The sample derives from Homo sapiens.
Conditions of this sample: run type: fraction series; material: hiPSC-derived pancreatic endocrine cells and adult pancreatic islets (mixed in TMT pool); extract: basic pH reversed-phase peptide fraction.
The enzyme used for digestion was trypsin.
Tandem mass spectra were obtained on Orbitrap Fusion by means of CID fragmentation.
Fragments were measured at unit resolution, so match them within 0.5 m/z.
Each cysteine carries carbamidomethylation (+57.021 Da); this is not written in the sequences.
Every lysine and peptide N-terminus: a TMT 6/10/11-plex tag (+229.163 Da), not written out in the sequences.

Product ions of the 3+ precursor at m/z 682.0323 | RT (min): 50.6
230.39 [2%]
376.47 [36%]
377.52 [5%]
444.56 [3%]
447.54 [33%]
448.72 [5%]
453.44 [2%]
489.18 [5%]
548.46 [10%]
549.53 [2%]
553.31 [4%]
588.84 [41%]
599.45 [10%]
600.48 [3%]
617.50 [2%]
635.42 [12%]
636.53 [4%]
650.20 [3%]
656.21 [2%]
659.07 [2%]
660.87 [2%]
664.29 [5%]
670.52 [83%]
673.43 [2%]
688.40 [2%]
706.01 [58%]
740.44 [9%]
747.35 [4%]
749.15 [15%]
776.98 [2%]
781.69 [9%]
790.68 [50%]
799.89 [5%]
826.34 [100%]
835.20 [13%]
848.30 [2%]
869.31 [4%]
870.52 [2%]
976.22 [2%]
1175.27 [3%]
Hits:
- M[+15.9949]VGDVTGAQAYASTAK [secure, 99%]
Mods: oxidation on M1 | Molecular formula: C82[13C]8H148N20[15N]2O29S | Theoretical neutral mass: 2043.0712 Da | Precursor mass error: +1.9 ppm
Ions assigned: y1 +K (376.47), y2 +A (447.54), y3 +T (548.46), y4 +S (635.42), y6 +YA (869.31), b5 (747.35), b8 2+ +TGA (489.18), b13 2+ (749.15), b15 2+ +TA (835.20), b14-H2O 2+ (790.68), y1 13C (377.52), y2 13C (448.72), y3 13C (549.53), y4 13C (636.53)